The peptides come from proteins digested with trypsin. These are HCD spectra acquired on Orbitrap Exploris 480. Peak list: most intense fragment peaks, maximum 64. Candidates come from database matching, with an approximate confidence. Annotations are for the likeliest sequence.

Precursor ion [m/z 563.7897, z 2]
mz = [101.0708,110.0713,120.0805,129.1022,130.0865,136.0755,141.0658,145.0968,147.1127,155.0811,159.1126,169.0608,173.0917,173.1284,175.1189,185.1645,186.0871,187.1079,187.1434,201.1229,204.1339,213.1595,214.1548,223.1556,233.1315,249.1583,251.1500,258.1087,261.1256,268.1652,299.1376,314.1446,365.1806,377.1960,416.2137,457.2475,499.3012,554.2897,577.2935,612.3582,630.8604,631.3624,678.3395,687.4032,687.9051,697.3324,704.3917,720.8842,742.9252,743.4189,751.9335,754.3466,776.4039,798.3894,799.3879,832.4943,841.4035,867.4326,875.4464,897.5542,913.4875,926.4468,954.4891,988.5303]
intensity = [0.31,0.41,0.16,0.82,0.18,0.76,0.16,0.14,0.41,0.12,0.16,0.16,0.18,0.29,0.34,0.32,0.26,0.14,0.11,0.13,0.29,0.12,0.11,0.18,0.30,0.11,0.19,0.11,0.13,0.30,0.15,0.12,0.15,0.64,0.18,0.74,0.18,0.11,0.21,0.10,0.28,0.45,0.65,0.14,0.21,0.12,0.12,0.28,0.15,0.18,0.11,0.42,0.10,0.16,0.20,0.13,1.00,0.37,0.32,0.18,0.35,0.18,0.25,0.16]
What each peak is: 136.0755 is Imm-Y, 145.0968 is a(2), 155.0811 is b(2)-18, 173.0917 is b(2), 175.1189 is y(1), 268.1652 is b(3)-18, 577.2935 is y(5), 678.3395 is y(6), 841.4035 is y(7), 954.4891 is y(8)
Candidate: ATIYTSDSLR
How sure: 0.99
Lower-ranked matches: none
Formula: C48H79N13O18; Share of listed intensity explained: 24%; Backbone bonds with an ion: 5 of 9; Neutral mass: 1125.565 Da; Order taken from the database: A1-T2, S6-L9